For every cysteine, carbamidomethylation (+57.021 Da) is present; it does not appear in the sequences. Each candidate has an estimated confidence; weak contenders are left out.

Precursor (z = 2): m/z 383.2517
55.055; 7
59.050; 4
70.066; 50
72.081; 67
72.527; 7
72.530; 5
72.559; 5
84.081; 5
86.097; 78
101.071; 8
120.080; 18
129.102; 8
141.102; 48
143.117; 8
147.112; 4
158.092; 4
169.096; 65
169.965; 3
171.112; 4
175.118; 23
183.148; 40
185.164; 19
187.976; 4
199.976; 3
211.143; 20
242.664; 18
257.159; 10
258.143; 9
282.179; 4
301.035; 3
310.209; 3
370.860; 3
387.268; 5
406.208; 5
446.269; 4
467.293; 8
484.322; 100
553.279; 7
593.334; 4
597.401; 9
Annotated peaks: 70.066 is imm P; 72.081 is imm V; 86.097 is imm L/I; 141.102 is a2; 158.092 is y1-NH3; 169.096 is b2; 175.118 is y1; 183.148 is int. PI-CO; 211.143 is int. PI; 242.664 is y4++; 257.159 is y2-NH3; 282.179 is b3; 310.209 is int. PLV; 387.268 is y3; 467.293 is y4-NH3; 484.322 is y4; 597.401 is y5
Peptide call: APIPLVR
Conf.: 98%
PTMs: none | Calculated monoisotopic mass: 764.4909 Da | Error: -2.6 ppm | Explained intensity: 79% | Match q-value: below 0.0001 | Neutral mass: 764.489 Da | Order taken from the database: A1-P2, L5-V6

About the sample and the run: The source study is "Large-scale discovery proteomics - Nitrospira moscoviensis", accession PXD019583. Sample origin: Nitrospira moscoviensis. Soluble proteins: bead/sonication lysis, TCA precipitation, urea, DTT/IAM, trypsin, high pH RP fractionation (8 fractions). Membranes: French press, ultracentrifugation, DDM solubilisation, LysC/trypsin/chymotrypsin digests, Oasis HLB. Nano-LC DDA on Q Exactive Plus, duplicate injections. Sample conditions: run type: fraction series; strain: M-1; genome: NZ_CP011801.1; material: cells; medium: NOB mineral salts medium with nitrite; setting: membrane bioreactor, steady state; extract: soluble protein fraction, high pH reversed-phase fractionated; fraction: high pH fraction 8. The proteins underwent trypsin digestion.